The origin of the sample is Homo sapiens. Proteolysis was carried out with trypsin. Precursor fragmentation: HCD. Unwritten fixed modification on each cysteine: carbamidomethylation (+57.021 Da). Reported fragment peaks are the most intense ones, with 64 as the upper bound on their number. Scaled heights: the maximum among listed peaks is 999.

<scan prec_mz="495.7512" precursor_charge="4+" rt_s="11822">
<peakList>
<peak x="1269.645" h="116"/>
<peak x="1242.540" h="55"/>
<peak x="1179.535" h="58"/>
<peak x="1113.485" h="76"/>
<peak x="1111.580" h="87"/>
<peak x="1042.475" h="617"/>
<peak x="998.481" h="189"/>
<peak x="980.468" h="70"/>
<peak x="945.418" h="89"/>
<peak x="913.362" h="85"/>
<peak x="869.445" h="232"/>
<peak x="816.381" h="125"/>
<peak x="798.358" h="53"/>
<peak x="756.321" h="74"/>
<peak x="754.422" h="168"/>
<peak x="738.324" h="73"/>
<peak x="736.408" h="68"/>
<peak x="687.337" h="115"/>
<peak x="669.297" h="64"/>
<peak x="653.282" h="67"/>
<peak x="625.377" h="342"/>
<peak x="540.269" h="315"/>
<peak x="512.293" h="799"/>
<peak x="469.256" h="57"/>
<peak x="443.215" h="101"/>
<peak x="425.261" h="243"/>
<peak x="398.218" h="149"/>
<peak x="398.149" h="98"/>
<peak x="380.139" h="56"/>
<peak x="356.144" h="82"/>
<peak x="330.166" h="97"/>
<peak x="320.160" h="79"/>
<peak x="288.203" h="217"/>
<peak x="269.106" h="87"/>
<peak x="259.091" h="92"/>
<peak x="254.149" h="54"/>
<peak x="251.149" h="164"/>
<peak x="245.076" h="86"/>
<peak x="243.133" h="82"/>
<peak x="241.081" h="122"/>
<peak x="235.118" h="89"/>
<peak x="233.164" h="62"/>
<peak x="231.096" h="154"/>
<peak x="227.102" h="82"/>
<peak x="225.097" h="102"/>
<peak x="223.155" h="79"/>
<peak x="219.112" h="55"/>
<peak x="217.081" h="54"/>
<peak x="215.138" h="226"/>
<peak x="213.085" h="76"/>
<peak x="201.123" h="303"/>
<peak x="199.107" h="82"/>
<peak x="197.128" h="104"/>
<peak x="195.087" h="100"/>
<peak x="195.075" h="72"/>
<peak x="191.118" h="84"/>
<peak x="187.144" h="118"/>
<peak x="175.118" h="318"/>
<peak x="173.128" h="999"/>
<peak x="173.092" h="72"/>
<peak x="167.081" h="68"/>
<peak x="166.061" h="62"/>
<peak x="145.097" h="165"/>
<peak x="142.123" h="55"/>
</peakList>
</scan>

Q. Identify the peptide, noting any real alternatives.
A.
- ISIEMHGTLEDQ(deam)LSHLR (prob. 99%)

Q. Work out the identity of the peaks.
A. 173.128 = a2, 175.118 = y1, 187.144 = int(TL-CO), 195.087 = int(HG), 197.128 = int(TL-H2O), 201.123 = b2, 215.138 = int(TL), 217.081 = int(ED-CO), 223.155 = int(HL-CO), 225.097 = int(SH), 243.133 = int(IE), 245.076 = int(ED), 251.149 = int(HL), 269.106 = int(MH), 288.203 = y2, 330.166 = int(SIE), 380.139 = int(EMH-H2O), 398.149 = int(EMH), 425.261 = y3, 512.293 = y4, 625.377 = y5, 736.408 = y6-H2O, 754.422 = y6, 869.445 = y7, 980.468 = y8-H2O, 998.481 = y8, 1111.580 = y9, 1269.645 = y11

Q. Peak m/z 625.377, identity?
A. For m/z 625.377, the assignment is y5: the last 5 residues (LSHLR), charge 1+.

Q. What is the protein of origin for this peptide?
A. Alpha-actinin-1 (ACTN1, P12814), residues 656 to 672.

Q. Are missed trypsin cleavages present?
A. No missed sites.